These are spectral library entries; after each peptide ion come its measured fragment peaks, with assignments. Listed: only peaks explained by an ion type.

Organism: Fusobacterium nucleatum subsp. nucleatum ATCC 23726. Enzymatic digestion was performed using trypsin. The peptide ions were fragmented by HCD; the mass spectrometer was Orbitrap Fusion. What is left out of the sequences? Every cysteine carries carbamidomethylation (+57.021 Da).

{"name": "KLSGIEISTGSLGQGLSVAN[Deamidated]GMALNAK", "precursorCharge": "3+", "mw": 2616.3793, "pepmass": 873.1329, "peakList": [[890.44, 1.000, "y9"], [819.41, 0.729, "y8"], [704.38, 0.465, "y7"], [1076.54, 0.453, "y11"], [332.19, 0.396, "y3"], [741.45, 0.315, "b7"], [1073.59, 0.265, "b11"], [445.28, 0.261, "y4"], [989.51, 0.237, "y10"], [628.37, 0.227, "b6"], [1055.58, 0.221, "b11-H2O"], [714.89, 0.212, "b15^2+"], [516.32, 0.193, "y5"], [499.33, 0.181, "b5"], [1058.54, 0.170, "y11-H2O"], [1186.67, 0.168, "b12"], [258.15, 0.162, "int. LSG"], [187.11, 0.145, "int. SV"], [186.09, 0.142, "int. GQ"], [1246.65, 0.142, "y13"], [228.14, 0.139, "int. LN"], [244.09, 0.134, "int. AN[Deamidated]G"], [240.14, 0.130, "int. LSG-H2O"], [171.11, 0.129, "int. GI"], [315.17, 0.128, "y3-NH3"], [243.11, 0.126, "int. GQG"], [215.14, 0.124, "int. IE-CO"], [828.48, 0.120, "b8"], [1243.69, 0.120, "b13"], [647.36, 0.118, "y6"], [218.15, 0.113, "y2"], [200.14, 0.112, "y2-H2O"], [375.13, 0.112, "int. AN[Deamidated]GM"], [299.17, 0.103, "int. LGQ"], [1168.66, 0.099, "b12-H2O"], [243.13, 0.096, "int. IE"], [986.55, 0.090, "b10"], [159.11, 0.084, "int. SV-CO"], [528.29, 0.084, "b11-H2O^2+"], [713.46, 0.084, "a7"], [471.33, 0.083, "a5"], [929.53, 0.081, "b9"], [201.12, 0.080, "y2-NH3"]]}
Reliability: high

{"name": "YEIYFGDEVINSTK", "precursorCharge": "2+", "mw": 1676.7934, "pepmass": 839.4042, "peakList": [[293.11, 1.000, "b2"], [265.12, 0.554, "a2"], [1109.55, 0.254, "y10"], [449.24, 0.251, "y4"], [962.48, 0.245, "y9"], [562.32, 0.189, "y5"], [406.20, 0.156, "b3"], [249.16, 0.154, "int. IY-CO"], [1272.61, 0.149, "y11"], [147.11, 0.114, "y1"], [283.14, 0.100, "int. YF-CO"], [401.17, 0.097, "int. GDEV"], [335.19, 0.091, "y3"], [277.16, 0.087, "int. IY"], [215.14, 0.082, "int. EI-CO"], [302.10, 0.075, "int. GDE"], [790.43, 0.074, "y7"], [311.14, 0.070, "int. YF"], [432.21, 0.060, "y4-NH3"], [248.16, 0.049, "y2"], [228.13, 0.047, "int. IN"], [201.12, 0.046, "int. EV-CO"], [905.46, 0.045, "y8"], [245.08, 0.043, "int. DE"], [229.12, 0.042, "int. EV"], [388.19, 0.041, "b3-H2O"], [243.13, 0.041, "int. EI"], [320.12, 0.041, "int. FGD"], [1385.70, 0.040, "y12"], [449.17, 0.037, "int. FGDE"]]}
Reliability: high

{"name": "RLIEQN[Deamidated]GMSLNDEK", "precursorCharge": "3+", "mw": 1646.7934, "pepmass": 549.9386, "peakList": [[705.34, 1.000, "y6"], [512.32, 0.925, "b4"], [383.28, 0.731, "b3"], [812.43, 0.682, "b7"], [505.23, 0.527, "y4"], [147.11, 0.497, "y1"], [640.38, 0.467, "b5"], [755.41, 0.387, "b6"], [276.16, 0.332, "y2"], [618.31, 0.324, "y5"], [258.15, 0.321, "y2-H2O"], [355.28, 0.316, "a3"], [484.33, 0.265, "a4"], [784.43, 0.244, "a7"], [173.13, 0.227, "int. SL-CO"], [270.19, 0.204, "b2"], [391.18, 0.201, "y3"], [795.40, 0.199, "b7-NH3"], [893.41, 0.191, "y8"], [836.39, 0.159, "y7"], [1008.43, 0.153, "y9"], [201.12, 0.126, "int. SL"], [230.08, 0.126, "int. ND"], [200.14, 0.121, "int. LN-CO"], [228.13, 0.118, "int. LN"], [612.38, 0.116, "a5"], [488.20, 0.101, "y4-NH3"], [343.16, 0.099, "int. LND"], [738.38, 0.096, "b6-NH3"], [794.42, 0.091, "b7-H2O"]]}
Reliability: high

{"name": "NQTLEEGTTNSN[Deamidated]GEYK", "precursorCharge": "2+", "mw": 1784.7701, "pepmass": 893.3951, "peakList": [[243.11, 1.000, "b2"], [496.24, 0.801, "y4"], [326.15, 0.654, "b3-H2O"], [226.08, 0.541, "b2-NH3"], [611.27, 0.467, "y5"], [1071.46, 0.447, "y10"], [698.30, 0.331, "y6"], [344.16, 0.331, "b3"], [310.18, 0.267, "y2"], [1329.55, 0.263, "y12"], [1182.49, 0.241, "y11-H2O"], [913.39, 0.233, "y8"], [1442.62, 0.186, "y13"], [439.23, 0.184, "b4-H2O"], [812.34, 0.182, "y7"], [1200.51, 0.160, "y11"], [327.13, 0.155, "b3-NH3"], [1311.52, 0.150, "y12-H2O"], [1053.44, 0.121, "y10-H2O"], [147.11, 0.095, "y1"], [243.13, 0.087, "int. LE"], [216.10, 0.068, "int. TN"]]}
Reliability: high